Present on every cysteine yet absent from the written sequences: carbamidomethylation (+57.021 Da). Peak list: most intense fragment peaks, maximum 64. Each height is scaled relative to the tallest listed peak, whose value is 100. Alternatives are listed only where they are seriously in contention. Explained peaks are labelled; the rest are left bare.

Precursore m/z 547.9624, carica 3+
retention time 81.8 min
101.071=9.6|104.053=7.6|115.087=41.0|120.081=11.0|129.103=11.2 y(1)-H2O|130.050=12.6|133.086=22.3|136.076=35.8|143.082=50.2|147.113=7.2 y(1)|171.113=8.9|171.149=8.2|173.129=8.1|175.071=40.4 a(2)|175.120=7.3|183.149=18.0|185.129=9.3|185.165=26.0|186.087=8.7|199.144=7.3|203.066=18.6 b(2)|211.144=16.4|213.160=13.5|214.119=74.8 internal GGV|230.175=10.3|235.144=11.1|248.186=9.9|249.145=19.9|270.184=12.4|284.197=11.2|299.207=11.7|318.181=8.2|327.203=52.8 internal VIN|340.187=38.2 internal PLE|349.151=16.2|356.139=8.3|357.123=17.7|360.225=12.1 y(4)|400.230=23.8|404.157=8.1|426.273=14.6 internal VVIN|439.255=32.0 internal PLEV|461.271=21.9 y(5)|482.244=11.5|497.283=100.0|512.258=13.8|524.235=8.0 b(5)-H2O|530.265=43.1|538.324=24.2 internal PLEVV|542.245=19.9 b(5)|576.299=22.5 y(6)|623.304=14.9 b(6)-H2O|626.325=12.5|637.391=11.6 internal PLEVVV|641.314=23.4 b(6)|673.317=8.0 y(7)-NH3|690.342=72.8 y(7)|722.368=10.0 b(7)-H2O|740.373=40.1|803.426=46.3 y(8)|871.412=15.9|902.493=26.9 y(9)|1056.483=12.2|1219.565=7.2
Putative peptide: DSPLEVVVINDTGGVK
Confidence: 0.99
Formula: C71H120N18O26 | Error: +2.0 ppm | Cleavages seen: 10 of 15 | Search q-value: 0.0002 | Protein match: Glyceraldehyde-3-phosphate dehydrogenase (AXG93_4577s1050, A0A176W4W7) | Organism: Marchantia polymorpha | Measured neutral mass: 1640.865 Da | Residues whose order the peaks leave open: D1-S2, P3-E5, G13-V15

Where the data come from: Organism: Marchantia polymorpha. Digestion protease: trypsin. Recorded with HCD fragmentation (instrument: Q Exactive).